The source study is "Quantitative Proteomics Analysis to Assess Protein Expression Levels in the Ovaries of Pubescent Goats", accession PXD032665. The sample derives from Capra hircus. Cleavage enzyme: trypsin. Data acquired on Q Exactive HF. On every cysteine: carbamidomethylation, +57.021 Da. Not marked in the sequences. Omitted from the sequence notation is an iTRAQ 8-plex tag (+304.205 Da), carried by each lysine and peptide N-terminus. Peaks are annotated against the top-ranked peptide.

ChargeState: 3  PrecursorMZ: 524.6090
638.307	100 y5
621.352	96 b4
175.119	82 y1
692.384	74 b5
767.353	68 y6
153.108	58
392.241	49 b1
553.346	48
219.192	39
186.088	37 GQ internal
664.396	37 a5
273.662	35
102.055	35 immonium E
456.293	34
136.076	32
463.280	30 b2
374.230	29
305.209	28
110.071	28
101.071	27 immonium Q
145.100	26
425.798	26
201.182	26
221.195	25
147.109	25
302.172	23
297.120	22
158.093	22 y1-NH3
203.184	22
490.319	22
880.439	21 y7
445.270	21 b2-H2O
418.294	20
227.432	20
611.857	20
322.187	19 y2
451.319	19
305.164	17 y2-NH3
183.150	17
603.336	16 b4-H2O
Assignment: SATGALEGQMFR 0.99
Modified residues: only the fixed ones; Formula: C60[13C]7H110N19[15N]O21S; Precursor error: -1.8 ppm; Intensity explained: 54%; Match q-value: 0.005; Measured neutral mass: 1570.805 Da